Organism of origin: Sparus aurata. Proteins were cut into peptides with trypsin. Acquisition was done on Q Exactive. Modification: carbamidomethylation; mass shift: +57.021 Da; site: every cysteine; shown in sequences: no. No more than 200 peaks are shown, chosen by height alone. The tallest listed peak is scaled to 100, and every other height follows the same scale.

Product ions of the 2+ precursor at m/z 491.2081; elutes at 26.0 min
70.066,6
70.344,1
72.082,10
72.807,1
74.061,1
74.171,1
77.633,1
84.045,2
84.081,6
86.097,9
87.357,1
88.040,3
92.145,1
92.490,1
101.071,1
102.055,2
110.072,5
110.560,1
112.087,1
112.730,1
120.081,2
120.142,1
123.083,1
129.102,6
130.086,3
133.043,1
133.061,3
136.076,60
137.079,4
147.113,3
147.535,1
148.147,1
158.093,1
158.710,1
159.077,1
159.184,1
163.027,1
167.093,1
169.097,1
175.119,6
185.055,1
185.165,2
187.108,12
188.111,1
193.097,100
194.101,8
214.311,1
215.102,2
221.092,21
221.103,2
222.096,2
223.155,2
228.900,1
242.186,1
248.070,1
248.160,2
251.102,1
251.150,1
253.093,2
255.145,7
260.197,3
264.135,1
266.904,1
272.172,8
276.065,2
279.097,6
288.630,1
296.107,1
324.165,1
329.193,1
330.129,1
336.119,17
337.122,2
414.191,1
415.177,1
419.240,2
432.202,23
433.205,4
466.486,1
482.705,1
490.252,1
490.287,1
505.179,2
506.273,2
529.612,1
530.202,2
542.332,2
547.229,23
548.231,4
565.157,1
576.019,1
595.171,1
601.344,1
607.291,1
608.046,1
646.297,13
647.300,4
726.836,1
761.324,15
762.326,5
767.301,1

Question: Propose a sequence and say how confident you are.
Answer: GYDVDCPR
Confidence: secure
Other candidates: nothing close

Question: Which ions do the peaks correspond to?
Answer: 70.066 imm(P), 72.082 imm(V), 88.040 imm(D), 112.087 imm(R-NH3), 133.043 imm(C(cam)), 136.076 imm(Y), 137.079 imm(Y) iso1, 158.093 y1-NH3, 175.119 y1, 187.108 int(DV-CO), 188.111 int(DV-CO) iso1, 193.097 a2, 194.101 a2 iso1, 215.102 int(DV), 221.092 b2, 222.096 b2 iso1, 248.070 int(DC-CO), 251.102 int(YD-CO), 255.145 y2-NH3, 272.172 y2, 276.065 int(DC), 279.097 int(YD), 330.129 int(DVD), 336.119 b3, 337.122 b3 iso1, 414.191 y3-H2O, 415.177 y3-NH3, 432.202 y3, 433.205 y3 iso1, 530.202 y4-NH3, 547.229 y4, 548.231 y4 iso1, 646.297 y5, 647.300 y5 iso1, 761.324 y6, 762.326 y6 iso1

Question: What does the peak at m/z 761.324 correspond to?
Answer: The peak at m/z 761.324 belongs to y6, i.e. the last 6 residues (DVDCPR), charge 1+.

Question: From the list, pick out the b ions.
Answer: b2 and b3.